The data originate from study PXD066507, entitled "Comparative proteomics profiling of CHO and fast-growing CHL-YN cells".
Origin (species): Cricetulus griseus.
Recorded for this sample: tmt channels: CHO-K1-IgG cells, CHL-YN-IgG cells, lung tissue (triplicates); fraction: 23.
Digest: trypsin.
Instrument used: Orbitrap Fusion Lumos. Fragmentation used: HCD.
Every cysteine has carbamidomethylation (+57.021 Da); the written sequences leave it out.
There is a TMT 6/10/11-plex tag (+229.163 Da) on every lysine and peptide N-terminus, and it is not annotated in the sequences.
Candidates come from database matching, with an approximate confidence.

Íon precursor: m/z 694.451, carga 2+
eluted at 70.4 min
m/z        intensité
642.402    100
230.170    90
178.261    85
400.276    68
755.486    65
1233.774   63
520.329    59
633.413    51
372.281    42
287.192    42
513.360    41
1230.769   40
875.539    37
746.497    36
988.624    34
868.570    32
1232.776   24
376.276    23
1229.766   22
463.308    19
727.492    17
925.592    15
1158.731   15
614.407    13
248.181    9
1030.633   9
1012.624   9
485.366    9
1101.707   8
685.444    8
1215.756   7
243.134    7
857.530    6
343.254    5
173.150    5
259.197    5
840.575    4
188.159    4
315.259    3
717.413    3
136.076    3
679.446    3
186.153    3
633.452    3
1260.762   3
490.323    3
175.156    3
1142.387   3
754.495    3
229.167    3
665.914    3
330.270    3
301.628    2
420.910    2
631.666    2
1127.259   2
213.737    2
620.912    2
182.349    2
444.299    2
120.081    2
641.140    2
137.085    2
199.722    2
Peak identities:
230.170  intact tag
243.134  IE internal
259.197  a1
287.192  b1
372.281  a2
376.276  y1
400.276  b2
463.308  y2
485.366  a3
513.360  b3
520.329  y3
614.407  a4
633.413  y4
642.402  b4
685.444  p-18(2+)
727.492  a5
746.497  y5
755.486  b5
840.575  a6
857.530  y6-18
868.570  b6
875.539  y6
925.592  b7
988.624  y7
1012.624  b8
1101.707  y8
Top hit: GIIELLGSK - very high
Mods: only the fixed ones | Monoisotopic mass: 1386.8852 Da | Matched intensity: 70% | Bonds covered: 8 of 8 | Neutral mass: 1386.887 Da | Order taken from the database: none